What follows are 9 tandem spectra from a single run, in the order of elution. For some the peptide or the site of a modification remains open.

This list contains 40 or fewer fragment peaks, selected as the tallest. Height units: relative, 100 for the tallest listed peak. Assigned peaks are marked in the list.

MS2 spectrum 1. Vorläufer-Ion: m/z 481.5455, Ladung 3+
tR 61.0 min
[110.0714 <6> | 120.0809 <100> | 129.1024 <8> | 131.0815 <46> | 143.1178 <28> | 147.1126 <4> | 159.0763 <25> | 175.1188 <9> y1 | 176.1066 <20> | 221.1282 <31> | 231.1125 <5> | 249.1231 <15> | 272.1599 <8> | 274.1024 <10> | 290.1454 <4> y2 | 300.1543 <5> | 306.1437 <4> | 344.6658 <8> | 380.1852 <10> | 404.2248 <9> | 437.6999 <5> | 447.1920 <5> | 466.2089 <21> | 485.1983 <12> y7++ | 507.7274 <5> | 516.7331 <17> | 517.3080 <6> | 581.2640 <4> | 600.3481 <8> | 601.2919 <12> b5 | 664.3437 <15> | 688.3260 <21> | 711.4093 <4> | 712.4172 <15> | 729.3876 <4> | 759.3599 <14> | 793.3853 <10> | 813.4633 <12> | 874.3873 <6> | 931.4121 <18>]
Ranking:
1) RGMQQDYSWDR isolated at M+1: 0.50

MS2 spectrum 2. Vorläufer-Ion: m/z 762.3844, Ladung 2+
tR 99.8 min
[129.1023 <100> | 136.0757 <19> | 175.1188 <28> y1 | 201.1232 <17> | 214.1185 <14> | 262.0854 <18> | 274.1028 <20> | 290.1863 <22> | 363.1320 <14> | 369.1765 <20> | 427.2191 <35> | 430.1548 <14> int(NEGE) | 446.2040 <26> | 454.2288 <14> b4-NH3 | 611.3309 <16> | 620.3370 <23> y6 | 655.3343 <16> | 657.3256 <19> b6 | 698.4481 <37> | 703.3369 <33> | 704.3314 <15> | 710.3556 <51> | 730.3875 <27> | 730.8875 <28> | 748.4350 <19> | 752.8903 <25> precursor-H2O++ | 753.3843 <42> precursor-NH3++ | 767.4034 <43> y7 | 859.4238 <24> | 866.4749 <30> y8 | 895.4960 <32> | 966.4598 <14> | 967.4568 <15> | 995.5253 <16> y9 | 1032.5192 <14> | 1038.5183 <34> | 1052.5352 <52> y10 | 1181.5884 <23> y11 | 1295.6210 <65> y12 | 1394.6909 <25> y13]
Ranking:
1) KVNEGEVFSGSITR isolated at M+1: 0.90

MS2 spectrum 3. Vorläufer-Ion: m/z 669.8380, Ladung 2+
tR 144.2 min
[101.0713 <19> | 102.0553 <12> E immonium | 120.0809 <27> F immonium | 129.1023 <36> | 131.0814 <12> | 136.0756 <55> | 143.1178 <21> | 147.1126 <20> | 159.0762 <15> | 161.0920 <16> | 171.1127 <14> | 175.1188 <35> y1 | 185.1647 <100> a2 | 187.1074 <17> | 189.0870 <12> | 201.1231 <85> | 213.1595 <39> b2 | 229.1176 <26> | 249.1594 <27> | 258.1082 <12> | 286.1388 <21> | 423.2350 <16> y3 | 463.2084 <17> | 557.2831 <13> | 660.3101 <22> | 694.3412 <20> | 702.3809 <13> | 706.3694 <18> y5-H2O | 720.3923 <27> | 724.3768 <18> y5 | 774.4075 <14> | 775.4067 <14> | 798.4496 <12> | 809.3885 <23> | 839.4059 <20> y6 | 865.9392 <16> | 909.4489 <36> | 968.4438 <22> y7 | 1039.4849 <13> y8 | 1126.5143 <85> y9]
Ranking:
1) LVSAEDW[Oxidation]VFTR: 0.75

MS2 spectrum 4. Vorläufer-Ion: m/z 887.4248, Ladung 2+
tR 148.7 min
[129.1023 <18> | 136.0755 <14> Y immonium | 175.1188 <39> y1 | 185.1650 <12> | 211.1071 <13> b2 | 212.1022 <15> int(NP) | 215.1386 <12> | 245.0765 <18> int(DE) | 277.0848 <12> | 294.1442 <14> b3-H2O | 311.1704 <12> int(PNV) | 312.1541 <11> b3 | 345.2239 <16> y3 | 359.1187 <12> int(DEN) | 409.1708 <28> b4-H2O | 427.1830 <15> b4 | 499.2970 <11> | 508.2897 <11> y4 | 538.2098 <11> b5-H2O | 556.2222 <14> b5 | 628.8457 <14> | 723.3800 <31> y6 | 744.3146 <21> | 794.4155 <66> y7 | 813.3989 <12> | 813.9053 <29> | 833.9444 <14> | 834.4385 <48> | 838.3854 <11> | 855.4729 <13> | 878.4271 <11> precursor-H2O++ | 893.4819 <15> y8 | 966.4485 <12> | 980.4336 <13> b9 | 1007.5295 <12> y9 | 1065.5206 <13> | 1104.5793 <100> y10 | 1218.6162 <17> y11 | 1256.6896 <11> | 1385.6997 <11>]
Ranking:
1) LN[Ammonia-loss]TDENPNVASQYGIR: 0.75

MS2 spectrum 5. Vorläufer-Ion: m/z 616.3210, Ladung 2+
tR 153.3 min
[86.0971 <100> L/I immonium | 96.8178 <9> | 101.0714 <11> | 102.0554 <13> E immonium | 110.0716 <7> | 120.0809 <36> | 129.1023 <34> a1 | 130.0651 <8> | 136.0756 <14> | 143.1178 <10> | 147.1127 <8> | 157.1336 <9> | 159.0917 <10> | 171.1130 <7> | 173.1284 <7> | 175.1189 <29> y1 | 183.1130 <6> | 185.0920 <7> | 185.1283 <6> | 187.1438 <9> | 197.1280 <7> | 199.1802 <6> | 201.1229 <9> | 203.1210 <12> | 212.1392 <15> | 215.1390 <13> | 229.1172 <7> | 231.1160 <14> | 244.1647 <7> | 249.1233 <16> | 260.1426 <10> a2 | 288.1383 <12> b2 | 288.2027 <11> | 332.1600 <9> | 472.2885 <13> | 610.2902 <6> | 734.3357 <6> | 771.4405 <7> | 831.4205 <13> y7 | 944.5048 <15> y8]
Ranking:
1) [Carbamidomethyl]-VMIIDLDAER: 0.30
2) VM[Carbamidomethyl]IIDLDAER: 0.05

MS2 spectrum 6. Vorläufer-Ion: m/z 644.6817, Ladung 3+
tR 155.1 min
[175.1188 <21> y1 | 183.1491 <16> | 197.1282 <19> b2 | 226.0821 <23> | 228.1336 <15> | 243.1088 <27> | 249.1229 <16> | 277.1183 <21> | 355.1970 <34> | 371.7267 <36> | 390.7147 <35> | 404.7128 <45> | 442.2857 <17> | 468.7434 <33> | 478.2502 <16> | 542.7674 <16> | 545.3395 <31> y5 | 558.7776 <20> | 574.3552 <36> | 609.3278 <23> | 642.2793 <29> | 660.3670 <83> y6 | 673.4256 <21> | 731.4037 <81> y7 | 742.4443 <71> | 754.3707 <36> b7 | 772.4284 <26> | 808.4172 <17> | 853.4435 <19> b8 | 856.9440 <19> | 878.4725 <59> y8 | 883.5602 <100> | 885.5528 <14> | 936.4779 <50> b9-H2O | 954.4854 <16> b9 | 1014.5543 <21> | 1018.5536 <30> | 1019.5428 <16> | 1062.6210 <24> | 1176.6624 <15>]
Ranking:
1) VPQQTAEVTVFAN[Deamidated]GTVIR isolated at M+1: 0.60

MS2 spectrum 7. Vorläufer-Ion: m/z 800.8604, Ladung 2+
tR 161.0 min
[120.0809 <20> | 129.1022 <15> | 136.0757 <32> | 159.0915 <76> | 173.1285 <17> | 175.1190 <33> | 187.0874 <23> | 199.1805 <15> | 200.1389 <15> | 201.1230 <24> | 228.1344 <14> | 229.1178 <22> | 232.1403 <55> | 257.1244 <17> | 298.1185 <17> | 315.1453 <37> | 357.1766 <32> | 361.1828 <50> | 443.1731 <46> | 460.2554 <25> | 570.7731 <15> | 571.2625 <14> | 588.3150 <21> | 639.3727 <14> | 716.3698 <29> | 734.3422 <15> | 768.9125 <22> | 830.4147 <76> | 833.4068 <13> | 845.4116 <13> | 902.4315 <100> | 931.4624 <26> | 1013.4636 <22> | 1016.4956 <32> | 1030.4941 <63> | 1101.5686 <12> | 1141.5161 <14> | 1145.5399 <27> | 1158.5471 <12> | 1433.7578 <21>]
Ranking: no reliable match

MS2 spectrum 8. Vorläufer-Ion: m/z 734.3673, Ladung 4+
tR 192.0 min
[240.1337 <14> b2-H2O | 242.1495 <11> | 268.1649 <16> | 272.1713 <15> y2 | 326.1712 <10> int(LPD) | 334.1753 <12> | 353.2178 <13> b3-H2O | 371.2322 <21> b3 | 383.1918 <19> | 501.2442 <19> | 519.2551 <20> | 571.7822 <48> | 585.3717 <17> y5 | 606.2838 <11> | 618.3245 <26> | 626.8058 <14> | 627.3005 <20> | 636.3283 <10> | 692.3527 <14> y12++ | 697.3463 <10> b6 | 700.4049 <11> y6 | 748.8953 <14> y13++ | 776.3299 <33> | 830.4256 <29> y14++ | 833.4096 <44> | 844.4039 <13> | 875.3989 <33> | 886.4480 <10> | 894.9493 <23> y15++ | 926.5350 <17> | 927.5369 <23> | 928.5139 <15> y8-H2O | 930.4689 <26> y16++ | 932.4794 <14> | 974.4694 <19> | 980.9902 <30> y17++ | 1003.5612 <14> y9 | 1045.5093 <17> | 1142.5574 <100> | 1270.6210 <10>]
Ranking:
1) EKLPDNFQTAEYLQDHGFVDTIVPR isolated at M+2: 0.90
2) EKLPDNFQ[Deamidated]TAEYLQDHGFVDTIVPR isolated at M+1: 0.05

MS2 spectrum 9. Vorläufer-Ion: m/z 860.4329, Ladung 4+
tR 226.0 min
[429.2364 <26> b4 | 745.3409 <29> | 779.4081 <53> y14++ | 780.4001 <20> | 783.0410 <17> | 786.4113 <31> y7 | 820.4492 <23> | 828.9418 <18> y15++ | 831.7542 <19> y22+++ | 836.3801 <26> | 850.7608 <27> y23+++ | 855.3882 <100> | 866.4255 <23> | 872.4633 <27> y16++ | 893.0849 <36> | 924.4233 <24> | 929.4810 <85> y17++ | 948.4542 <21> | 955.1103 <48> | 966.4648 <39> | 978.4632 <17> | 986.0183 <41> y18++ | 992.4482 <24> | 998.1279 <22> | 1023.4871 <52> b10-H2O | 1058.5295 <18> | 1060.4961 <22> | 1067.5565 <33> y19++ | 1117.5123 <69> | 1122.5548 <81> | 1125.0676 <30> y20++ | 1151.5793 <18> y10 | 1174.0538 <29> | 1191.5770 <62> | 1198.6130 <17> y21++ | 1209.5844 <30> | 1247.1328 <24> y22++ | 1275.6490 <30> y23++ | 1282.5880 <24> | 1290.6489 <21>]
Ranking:
1) SLLDLESEGPFDYINSVGVLHHLDQPESGLR isolated at M+2: 0.90

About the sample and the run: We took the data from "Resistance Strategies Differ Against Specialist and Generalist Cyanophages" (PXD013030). Sample conditions: organism: Synechococcus; treatment: uninfected. Cleaved with trypsin. Which instrument and fragmentation? Q Exactive and HCD.